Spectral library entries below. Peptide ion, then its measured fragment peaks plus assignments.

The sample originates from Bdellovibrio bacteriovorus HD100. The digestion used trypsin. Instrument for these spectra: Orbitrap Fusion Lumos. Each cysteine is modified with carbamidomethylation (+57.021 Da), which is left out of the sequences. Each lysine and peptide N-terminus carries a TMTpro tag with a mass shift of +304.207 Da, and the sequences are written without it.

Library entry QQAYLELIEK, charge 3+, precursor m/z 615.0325
136.075 34 immonium Y
215.138 6 int(LE-CO)
226.815 13
226.830 8
230.170 4
243.133 17 int(LE)
249.159 4 int(YL-CO)
267.172 3
277.153 5 int(YL)
281.169 16
294.180 2
305.213 6 intact tag
316.186 3
316.687 41
344.202 2
356.217 3 int(LEL)
384.222 3
388.288 6
398.219 27
405.277 1 a1
406.195 6 int(YLE)
406.261 2
433.272 15 b1
450.319 2
451.319 57 y1
454.760 9
461.304 2
505.331 2
519.281 2 int(YLEL)
533.328 4
538.353 2
561.330 30 b2
562.349 15 y2-H2O
579.357 4
580.361 96 y2
582.359 6
604.366 7 a3
631.363 5
632.367 100 b3
687.395 1
691.355 4
692.441 1
693.445 34 y3
705.442 1
740.951 1
749.394 2
767.434 9 a4
778.406 3 b4-NH3
794.430 2
795.430 88 b4
801.443 1
806.529 12 y4
820.433 1
847.446 4
880.518 2 a5
897.488 1
908.514 21 b5
917.558 2 y5-H2O
935.569 6 y5
1009.565 3 a6
1036.553 3
1037.555 52 b6
1075.559 2
1150.639 10 b7
Match confidence: 99%

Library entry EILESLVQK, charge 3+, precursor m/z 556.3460
120.081 19
222.641 8
226.815 100
226.831 47
230.171 15
281.188 9
281.679 18 y2-NH3²⁺
305.213 14 intact tag
312.155 16
326.169 9
330.715 14
336.196 8
356.755 7
411.734 12
412.236 13
426.233 9
434.257 30 b1
451.320 84 y1
458.784 8
489.099 8
499.175 9
505.329 16
547.340 95 b2
548.379 10
561.367 15 y2-H2O
562.353 46 y2-NH3
579.378 82 y2
604.355 13
615.345 25
643.405 8
647.367 17
660.425 57 b3
678.445 28 y3
745.368 11
789.468 50 b4
848.500 10 a5
858.487 75 b5-H2O
861.950 10
876.498 61 b5
950.599 8
971.571 14 b6-H2O
989.587 11 b6
1244.179 10
1459.106 9
1656.060 9
Match confidence: 99%

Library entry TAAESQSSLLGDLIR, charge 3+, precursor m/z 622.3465
136.076 15
175.118 23 y1
181.060 9
201.087 10 int(AE)
216.098 15 int(SQ)
226.810 15
226.826 93
229.118 11 int(DL)
230.171 7
259.092 7
274.672 7
285.119 6
288.202 7 y2
305.215 20 intact tag
328.186 5
339.195 15
340.683 10
359.705 6
373.704 14
376.254 6
382.710 14
388.288 29
401.286 42 y3
406.264 13 b1
423.218 7
451.320 37
452.283 8
458.737 7
477.299 54 b2
481.249 24
494.271 12
522.357 25
523.319 37
533.326 34
548.337 87 b3
573.334 96 y5
583.302 16
583.348 12
584.309 17
617.856 17
626.860 26
646.409 51
653.916 36
677.379 100 b4
686.418 76 y6
703.452 7
736.401 16
745.328 6
746.404 20 b5-H2O
753.432 7
764.410 25 b5
767.970 11
799.502 32 y7
826.957 12
835.466 13
844.427 12
874.524 9
886.535 40 y8
892.471 11 b6
914.457 9
915.461 18
973.567 54 y9
1015.529 6
1048.528 15 b8-H2O
Match confidence: 99%

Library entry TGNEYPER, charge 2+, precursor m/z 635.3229
136.075 7 immonium Y
175.119 19 y1
201.414 2
204.183 2
211.025 3
226.261 2
226.822 39
227.102 4
230.170 4
234.362 2
244.129 2
305.213 3 intact tag
366.175 3
378.423 2
384.186 24 y3-NH3
401.213 11 y3
406.260 7 b1
462.756 3
463.280 5 b2
477.064 4
547.248 4 y4-NH3
563.329 2
564.276 26 y4
577.326 6 b3
626.316 8 p-H2O²⁺
626.808 6 p-NH3²⁺
678.372 6 a4
693.316 3 y5
696.292 3
706.369 29 b4
707.360 3
745.416 3
790.333 4 y6-NH3
841.434 5 a5
864.378 5 y7
869.426 17 b5
1022.458 3
1040.470 9
1095.503 9
1096.494 21
1110.500 6
1111.511 10
1112.515 44
1113.518 100
1141.515 7
Match confidence: 99%

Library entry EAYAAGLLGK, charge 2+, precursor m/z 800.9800
226.814 13
226.830 11
230.170 29
232.176 8
233.178 8
305.214 24 intact tag
388.287 9
406.261 16 a1
434.256 78 b1
451.319 37 y1
476.250 2
477.299 8 a2
487.322 2
505.293 62 b2
507.339 3
508.341 100 y2
519.288 3
547.285 4
621.424 71 y3
630.394 3
633.402 3
636.414 3
640.361 22 a3
648.879 3
668.356 80 b3
686.397 3
704.440 4
711.400 10 a4
734.508 19 y4
739.393 87 b4
782.436 7 a5
791.530 72 y5
791.975 12 p-H2O²⁺
810.430 65 b5
862.566 54 y6
866.455 3
867.451 69 b6
932.484 3
933.603 49 y7
935.518 2
937.516 2
952.541 23 a7
979.541 3
980.535 85 b7
1012.583 3
1065.622 4 a8
1093.620 56 b8
1096.667 25 y8
1150.641 16 b9
1167.704 33 y9
1168.664 7
1210.655 2
1216.670 2
1282.678 2
1296.749 12
1368.779 5
1369.779 5
1371.789 20
1438.828 6
1439.819 65
1441.816 55
1442.826 56
1444.833 64
1445.832 72
Match confidence: 99%

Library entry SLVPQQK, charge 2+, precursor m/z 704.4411
226.118 2 int(PQ)
226.826 4
230.170 7
232.177 2
233.181 2
305.214 6 intact tag
354.177 3 int(PQQ)
364.252 1 a1
374.236 1
376.251 2
388.288 3
392.246 17 b1
402.748 2 y4²⁺
451.320 13 y1
477.335 6 a2
487.320 5 b2-H2O
500.283 3
505.330 39 b2
522.358 2
562.350 3 y2-NH3
568.343 1
572.316 1
575.325 3
576.404 12 a3
579.378 11 y2
604.398 64 b3
643.353 5
645.354 4
646.362 5
649.370 5
672.413 10
695.933 3 p-NH3²⁺
707.436 4 y3
709.382 1
769.453 3
786.481 2 y4-H2O
787.462 3 y4-NH3
803.490 2
804.489 100 y4
829.508 4 b5
903.557 7 y5
957.578 2
968.578 1
975.577 1
1016.640 2 y6
1103.675 2
1176.704 1
1178.721 2
1182.679 3
1186.687 1
1188.700 2
1189.696 2
1229.720 1
1234.749 1
1246.748 12
1248.745 10
1252.763 12
Match confidence: 99%